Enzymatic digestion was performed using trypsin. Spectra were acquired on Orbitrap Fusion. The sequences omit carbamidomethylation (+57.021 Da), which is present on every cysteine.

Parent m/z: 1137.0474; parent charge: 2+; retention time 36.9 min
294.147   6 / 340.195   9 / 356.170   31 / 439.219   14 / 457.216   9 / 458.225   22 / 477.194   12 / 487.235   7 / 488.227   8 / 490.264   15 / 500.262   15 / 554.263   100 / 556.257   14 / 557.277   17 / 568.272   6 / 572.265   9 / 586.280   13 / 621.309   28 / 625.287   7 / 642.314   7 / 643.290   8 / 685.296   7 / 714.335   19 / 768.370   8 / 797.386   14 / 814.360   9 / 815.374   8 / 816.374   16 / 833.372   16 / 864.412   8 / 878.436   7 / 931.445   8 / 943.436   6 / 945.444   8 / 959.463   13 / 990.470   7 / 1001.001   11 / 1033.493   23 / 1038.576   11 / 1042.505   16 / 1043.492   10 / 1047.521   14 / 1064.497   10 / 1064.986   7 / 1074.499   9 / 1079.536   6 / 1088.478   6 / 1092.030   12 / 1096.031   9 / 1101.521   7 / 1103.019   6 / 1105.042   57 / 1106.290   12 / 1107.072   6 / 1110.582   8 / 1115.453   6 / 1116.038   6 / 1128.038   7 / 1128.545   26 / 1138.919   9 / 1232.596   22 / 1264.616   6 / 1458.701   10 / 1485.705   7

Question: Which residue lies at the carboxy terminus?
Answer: The residue is lysine (K).

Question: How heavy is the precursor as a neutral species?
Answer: Taking the proton mass 1.00728 off the m/z and then multiplying by 2 gives 2272.080 Da.

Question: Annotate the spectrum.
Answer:
294.147 y_2
356.170 b_3
457.216 b_4
490.264 y_4-CH4SO
554.263 y_4
625.287 b_5-H2O
643.290 b_5
685.296 y_5
714.335 b_6
768.370 y_6-CH4SO
815.374 b_7
931.445 y_7
943.436 b_8
959.463 y_16^2
990.470 b_17^2
1042.505 b_9
1101.521 y_18^2
1105.042 prec-CH4SO^2
1128.038 prec-H2O^2
1458.701 y_12

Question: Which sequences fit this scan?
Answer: AHFTWATQVGDKVFMPYM[Oxidation]K (secure)

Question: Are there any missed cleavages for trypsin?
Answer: Missed after K12; count 1.

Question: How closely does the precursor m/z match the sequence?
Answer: The deviation from the calculated m/z of 1137.0477 is -0.3 ppm.